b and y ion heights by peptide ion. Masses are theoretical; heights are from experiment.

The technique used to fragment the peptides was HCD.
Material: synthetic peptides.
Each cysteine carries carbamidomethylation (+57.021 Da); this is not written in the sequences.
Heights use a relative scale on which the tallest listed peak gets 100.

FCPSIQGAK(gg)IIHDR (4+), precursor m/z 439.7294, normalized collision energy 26
175.119 10 y1
214.106 3 y3 2+
270.648 2 y4 2+
290.146 9 y2
308.106 53 b2
322.854 3 y7 3+
341.861 4 y8 3+
384.548 3 y9 3+
405.159 1 b3
422.242 2 y10 3+
427.205 29 y3
448.259 17 y6 2+
483.604 49 y12 3+
483.778 16 y7 2+
492.191 31 b4
512.288 100 y8 2+
536.947 5 y13 3+
540.289 27 y4
576.318 15 y9 2+
605.275 11 b5
632.860 10 y10 2+
653.373 22 y5
676.376 13 y11 2+
895.511 1 y6
1023.569 3 y8

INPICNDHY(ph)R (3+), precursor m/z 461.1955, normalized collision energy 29
175.119 3 y1
228.134 18 b2
278.107 2 y3 2+
325.187 3 b3
335.621 1 y4 2+
392.642 2 y5 2+
418.149 7 y2
472.658 42 y6 2+
529.200 34 y7 2+
555.208 17 y3
577.726 100 y8 2+
634.748 9 y9 2+
670.234 6 y4
784.277 14 y5
944.308 29 y6
1057.392 6 y7

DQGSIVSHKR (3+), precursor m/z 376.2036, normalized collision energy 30
175.119 30 y1
220.640 8 y3 2+
244.093 26 b2
264.156 26 y4 2+
301.114 2 b3
303.214 15 y2
313.690 61 y5 2+
370.232 23 y6 2+
413.748 19 y7 2+
440.273 24 y3
442.259 64 y8 2+
506.288 4 y9 2+
527.305 100 y4
626.373 69 y5
739.457 8 y6

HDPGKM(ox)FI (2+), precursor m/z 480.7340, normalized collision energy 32
132.102 3 y1
253.093 100 b2
279.170 12 y2
341.652 4 b6 2+
350.146 1 b3
407.167 3 b4
412.205 6 y7 2+
415.187 8 b7 2+
426.206 4 y3
535.262 13 b5
554.301 2 y4
611.322 2 y5
682.298 1 b6
708.375 32 y6
823.402 2 y7